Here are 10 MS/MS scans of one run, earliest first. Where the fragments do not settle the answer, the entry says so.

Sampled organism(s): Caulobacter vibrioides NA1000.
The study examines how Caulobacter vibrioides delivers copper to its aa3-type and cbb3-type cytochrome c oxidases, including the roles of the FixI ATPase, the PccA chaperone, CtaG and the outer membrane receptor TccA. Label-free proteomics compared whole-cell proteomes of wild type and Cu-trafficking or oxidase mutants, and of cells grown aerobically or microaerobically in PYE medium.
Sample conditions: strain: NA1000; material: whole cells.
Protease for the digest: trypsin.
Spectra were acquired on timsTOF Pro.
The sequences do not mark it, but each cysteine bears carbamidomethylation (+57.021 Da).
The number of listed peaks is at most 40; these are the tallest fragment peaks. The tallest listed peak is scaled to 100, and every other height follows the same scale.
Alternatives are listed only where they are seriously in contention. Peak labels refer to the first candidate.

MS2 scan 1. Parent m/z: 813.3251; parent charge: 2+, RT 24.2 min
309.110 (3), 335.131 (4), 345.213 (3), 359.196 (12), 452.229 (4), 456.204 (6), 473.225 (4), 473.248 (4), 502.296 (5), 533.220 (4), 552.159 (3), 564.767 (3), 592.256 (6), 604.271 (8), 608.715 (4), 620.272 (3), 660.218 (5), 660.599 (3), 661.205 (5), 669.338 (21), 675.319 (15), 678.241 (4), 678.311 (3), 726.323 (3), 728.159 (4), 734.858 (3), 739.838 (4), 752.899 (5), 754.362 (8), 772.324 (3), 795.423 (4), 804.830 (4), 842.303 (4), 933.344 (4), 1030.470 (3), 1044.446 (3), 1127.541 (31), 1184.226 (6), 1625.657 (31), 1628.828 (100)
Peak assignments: 359.196: y3 +PDK, 604.271: y5 +MN, 675.319: y6 +A, 456.204: y4-NH3, 660.218: b6-H2O, 933.344: b8-H2O
Rank 1: EPGCSM[Oxidation]CLAMNPDK
Est. probability: 60%
Could also be: none of these (prob. 40%)

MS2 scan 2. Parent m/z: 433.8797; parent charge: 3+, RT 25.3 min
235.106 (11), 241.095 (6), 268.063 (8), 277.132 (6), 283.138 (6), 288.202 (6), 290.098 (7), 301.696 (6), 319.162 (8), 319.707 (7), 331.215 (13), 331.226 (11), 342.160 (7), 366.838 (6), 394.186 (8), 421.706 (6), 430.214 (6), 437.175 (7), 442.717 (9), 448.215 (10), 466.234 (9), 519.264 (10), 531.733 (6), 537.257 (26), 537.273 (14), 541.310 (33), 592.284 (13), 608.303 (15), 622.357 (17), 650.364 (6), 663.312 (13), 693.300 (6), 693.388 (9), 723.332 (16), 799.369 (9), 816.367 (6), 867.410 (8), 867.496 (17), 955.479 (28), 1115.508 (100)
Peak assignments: 331.215: y2 +RR, 442.717: y7 2+, 955.479: y8 +A, 319.162: y8 3+, 1115.508: y9 +C, 592.284: y4-NH3, 663.312: y5-NH3, 867.410: y7-NH3
Rank 1: AICAGFAYDRR
Est. probability: 90%
Theoretical neutral mass: 1298.6190 Da | Bonds covered: 4 of 10

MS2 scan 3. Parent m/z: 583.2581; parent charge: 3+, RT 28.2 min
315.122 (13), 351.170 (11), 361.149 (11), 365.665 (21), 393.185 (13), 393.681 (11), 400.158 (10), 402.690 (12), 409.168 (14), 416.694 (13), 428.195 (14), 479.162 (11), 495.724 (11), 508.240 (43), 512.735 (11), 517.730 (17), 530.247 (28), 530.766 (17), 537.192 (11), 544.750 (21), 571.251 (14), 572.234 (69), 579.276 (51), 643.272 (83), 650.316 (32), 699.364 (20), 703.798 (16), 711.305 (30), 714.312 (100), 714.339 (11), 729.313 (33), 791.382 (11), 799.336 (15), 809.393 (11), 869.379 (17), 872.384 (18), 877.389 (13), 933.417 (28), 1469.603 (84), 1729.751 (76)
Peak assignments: 409.168: y3 +M[Oxidation]DK, 572.234: y4 +Y, 643.272: y5 +A, 714.312: y6 +A, 872.384: y8 +GT, 729.313: b6, 933.417: b8 +FG, 517.730: b9 2+ +T, 508.240: y4-CH4SO, 579.276: y5-CH4SO, 544.750: y10-H2O 2+, 1469.603: y13-H2O, 711.305: b6-H2O
Rank 1: FIHDESFGTAAYM[Oxidation]DK
Est. probability: 99%
Theoretical neutral mass: 1746.7559 Da | Bonds covered: 7 of 14

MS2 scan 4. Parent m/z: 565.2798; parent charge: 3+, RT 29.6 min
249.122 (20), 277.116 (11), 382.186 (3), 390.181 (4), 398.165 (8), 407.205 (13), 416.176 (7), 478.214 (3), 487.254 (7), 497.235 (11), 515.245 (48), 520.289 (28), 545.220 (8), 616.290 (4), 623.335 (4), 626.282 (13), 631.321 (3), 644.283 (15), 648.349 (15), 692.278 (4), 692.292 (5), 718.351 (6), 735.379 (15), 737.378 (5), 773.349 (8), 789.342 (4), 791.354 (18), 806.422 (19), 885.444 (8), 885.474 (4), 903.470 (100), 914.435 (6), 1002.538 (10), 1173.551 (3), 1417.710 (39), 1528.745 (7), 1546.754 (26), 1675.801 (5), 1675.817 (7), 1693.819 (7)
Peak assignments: 407.205: y3 +MTR, 520.289: y4 +L, 648.349: y5 +Q, 735.379: y6 +S, 806.422: y7 +A, 903.470: y8 +P, 1002.538: y9 +V, 623.335: y11 2+ +DK, 1417.710: y13 +GD, 1546.754: y14 +E, 277.116: b2 +FE, 692.292: b6, 791.354: b7 +V, 390.181: y3-NH3, 631.321: y5-NH3, 718.351: y6-NH3, 1528.745: y14-H2O, 773.349: b7-H2O, 249.122: a2, 1693.819: precursor, 416.176: internal GDDK
Rank 1: FEGDDKVPASQLMTR
Est. probability: 99%
Theoretical neutral mass: 1692.8141 Da | Bonds covered: 10 of 14

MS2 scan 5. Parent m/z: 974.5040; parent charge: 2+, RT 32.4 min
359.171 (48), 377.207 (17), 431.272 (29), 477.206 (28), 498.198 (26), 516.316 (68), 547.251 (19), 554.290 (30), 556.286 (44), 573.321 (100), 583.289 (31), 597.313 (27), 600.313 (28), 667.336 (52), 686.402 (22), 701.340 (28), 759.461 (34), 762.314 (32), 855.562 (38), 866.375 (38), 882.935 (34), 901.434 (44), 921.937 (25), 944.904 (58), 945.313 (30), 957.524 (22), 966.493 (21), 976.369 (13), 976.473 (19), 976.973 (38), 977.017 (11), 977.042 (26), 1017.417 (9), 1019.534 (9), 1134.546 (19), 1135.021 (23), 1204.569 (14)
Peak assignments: 377.207: y3 +TEK, 573.321: y5 +PV, 1019.534: y9, 1134.546: y10 +D, 600.313: b6, 901.434: b17 2+, 583.289: b6-NH3, 359.171: internal GGPF
Rank 1: IGGPFQLTDM[Oxidation]NGKPVTEK
Est. probability: 90%
Theoretical neutral mass: 1946.9772 Da | Bonds covered: 6 of 17

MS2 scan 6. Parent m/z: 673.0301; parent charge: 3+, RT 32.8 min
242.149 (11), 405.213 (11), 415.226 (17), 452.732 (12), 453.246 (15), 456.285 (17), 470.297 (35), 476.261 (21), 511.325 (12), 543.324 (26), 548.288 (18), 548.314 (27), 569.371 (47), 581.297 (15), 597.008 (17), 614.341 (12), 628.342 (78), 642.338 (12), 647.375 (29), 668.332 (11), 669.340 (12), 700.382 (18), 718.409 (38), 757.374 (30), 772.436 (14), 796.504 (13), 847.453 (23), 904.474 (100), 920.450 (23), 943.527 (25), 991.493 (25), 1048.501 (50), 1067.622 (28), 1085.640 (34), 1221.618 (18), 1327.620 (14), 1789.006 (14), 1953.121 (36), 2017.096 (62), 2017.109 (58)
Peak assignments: 548.314: y5, 647.375: y6 +V, 718.409: y7 +A, 847.453: y8 +E, 904.474: y9 +G, 1221.618: y12 +M[Oxidation]GI, 668.332: y13 2+ +N, 1789.006: y17, 470.297: b4, 569.371: b5 +V, 796.504: b7 +LN, 943.527: b8 +M[Oxidation], 415.226: y8-H2O 2+, 2017.109: precursor, 242.149: internal AVA, 456.285: internal DKIV
Rank 1: LDKIVLNM[Oxidation]GIGEAVADSKK
Est. probability: 90%
Theoretical neutral mass: 2016.0925 Da | Bonds covered: 11 of 18

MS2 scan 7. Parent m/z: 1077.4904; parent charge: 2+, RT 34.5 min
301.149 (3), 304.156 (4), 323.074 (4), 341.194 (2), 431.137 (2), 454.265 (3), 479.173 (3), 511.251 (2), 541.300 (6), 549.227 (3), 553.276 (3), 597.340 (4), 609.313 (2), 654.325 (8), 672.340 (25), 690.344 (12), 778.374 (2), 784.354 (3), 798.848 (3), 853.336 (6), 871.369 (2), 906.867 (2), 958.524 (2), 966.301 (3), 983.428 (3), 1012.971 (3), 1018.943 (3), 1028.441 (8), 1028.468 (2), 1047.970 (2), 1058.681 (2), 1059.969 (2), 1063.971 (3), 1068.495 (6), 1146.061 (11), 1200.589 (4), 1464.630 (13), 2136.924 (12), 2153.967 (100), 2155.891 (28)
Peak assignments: 304.156: y2 +ER, 853.336: y7, 1464.630: y13, 690.344: b7, 1200.589: b12, 983.428: y18-H2O 2+, 454.265: b5-H2O, 541.300: b6-H2O, 672.340: b7-H2O, 1068.495: precursor-H2O 2+, 2153.967: precursor, 511.251: internal PLGNE
Rank 1: AVLSTSMPLGNETGM[Oxidation]TDEER
Est. probability: 60%
Could also be: none of these (prob. 40%)

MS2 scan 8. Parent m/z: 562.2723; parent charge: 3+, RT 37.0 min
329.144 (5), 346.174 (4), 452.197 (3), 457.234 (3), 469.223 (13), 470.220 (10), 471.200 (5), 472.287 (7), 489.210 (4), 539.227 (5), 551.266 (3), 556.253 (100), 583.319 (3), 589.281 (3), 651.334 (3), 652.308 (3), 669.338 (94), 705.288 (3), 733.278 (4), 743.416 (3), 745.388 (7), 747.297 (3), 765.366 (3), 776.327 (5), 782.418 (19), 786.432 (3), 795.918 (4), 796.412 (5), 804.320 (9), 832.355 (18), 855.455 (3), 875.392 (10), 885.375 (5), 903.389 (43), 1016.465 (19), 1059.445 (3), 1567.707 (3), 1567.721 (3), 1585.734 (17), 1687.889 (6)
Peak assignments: 469.223: y3 +YMR, 556.253: y4 +S, 669.338: y5 +I, 782.418: y6 +I, 1585.734: y14, 329.144: b4, 457.234: b5 +K, 832.355: b8 +MDE, 903.389: b9 +A, 452.197: b9 2+, 1016.465: b10 +I, 539.227: y4-NH3, 651.334: y5-H2O, 652.308: y5-NH3, 1567.721: y14-H2O, 885.375: b9-H2O, 875.392: a9
Rank 1: VGGDKMDEAIISYMR
Est. probability: 99%
Theoretical neutral mass: 1683.7960 Da | Bonds covered: 8 of 14

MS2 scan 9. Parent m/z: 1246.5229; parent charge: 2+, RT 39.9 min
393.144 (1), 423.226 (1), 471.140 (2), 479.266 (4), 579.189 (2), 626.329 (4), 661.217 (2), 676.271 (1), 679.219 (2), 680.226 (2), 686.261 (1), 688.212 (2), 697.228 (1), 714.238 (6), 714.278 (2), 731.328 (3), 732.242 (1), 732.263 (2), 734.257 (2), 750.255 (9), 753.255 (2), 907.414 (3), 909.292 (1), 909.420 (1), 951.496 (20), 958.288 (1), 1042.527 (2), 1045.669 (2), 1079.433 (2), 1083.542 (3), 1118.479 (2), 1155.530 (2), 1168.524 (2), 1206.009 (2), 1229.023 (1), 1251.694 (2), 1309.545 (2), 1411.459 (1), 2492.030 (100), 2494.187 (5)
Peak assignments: 479.266: y4, 626.329: y5 +F, 951.496: y8 +PEV, 907.414: y16 2+, 679.219: b6, 750.255: b7 +A, 661.217: b6-H2O, 686.261: b7-CH4SO, 732.242: b7-H2O, 2492.030: precursor
Rank 1: EEM[Oxidation]GDTAPSMEEAM[Oxidation]PEVFGQFK
Est. probability: 30%
Could also be: EEM[Oxidation]GDTAPSM[Oxidation]EEAMPEVFGQFK (prob. 30%); none of these (prob. 40%)
Localization is not certain.

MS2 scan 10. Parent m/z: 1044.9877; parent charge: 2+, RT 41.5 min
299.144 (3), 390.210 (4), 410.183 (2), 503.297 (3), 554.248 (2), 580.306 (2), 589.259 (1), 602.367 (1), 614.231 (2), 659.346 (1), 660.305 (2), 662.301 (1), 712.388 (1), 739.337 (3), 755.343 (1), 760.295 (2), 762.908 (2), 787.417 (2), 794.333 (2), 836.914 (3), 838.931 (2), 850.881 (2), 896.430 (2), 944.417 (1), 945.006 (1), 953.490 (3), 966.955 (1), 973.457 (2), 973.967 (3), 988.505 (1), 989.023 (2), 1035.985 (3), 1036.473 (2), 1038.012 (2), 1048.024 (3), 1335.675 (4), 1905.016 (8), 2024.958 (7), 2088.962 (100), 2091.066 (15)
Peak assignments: 390.210: y3 +WGK, 503.297: y4 +L, 602.367: y5 +V, 410.183: b4, 614.231: b6 +GM[Oxidation], 1035.985: precursor-H2O 2+, 1036.473: precursor-NH3 2+, 2088.962: precursor
Rank 1: SGHQGM[Oxidation]PMGMADVATVLWGK
Est. probability: 80%
Could also be: SGHQGMPM[Oxidation]GMADVATVLWGK (prob. 5%); none of these (prob. 15%)
Localization is not certain.